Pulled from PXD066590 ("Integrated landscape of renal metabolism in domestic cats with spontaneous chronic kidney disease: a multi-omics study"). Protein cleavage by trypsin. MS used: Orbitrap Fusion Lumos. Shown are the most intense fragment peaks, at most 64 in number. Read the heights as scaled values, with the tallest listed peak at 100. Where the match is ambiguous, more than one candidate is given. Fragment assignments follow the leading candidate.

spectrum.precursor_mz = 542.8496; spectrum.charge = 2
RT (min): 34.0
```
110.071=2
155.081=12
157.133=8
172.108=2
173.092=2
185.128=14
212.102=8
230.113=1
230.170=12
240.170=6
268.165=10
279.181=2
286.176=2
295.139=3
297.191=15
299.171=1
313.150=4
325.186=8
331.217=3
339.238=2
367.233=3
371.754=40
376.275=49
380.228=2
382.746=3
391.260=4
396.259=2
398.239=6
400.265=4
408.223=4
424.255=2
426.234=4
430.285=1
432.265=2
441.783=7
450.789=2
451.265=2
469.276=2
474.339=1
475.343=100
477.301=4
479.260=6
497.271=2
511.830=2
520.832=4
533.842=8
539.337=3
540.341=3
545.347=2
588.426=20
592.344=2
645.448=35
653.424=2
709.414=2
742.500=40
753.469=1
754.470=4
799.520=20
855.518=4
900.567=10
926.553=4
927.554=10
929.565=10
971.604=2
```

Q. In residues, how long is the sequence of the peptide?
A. Number of residues: 9.

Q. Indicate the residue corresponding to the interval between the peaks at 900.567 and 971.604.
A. It works out to 71.037, which fits alanine (A) (residue mass 71.037).

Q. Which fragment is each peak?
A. 376.275: y1+ +K(+229.16), 475.343: y2+ +V, 588.426: y3+ +I, 645.448: y4+ +G, 742.500: y5+ +P, 371.754: y5++, 799.520: y6+ +G, 400.265: y6++, 900.567: y7+ +T, 450.789: y7++, 971.604: y8+ +A, 185.128: b2+ +IA, 286.176: b3+ +T, 497.271: b6+ +GPG, 441.783: y7-H2O++, 477.301: y8-H2O++, 268.165: b3-H2O+, 325.186: b4-H2O+, 479.260: b6-H2O+, 592.344: b7-H2O+, 157.133: a2+, 469.276: a6+, 533.842: prec-H2O++, 155.081: internal GP, 173.092: internal AT, 212.102: internal GPG, 230.113: internal ATG, 313.150: internal TGPG, 367.233: internal PGIV, 230.170: whole tag

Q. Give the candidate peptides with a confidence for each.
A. IATGPGIVK(+229.16) - 0.99

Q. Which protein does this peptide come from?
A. Synaptophysin like 1 (SYPL1, A0ABI7XC66), residues 263 to 271.

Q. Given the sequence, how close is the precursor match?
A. Using the theoretical m/z of 542.8500, one obtains an error of -0.8 ppm.

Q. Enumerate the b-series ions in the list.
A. b2, b3 and b6.

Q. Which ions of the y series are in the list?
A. y1, y2, y3, y4, y5, y6, y7 and y8.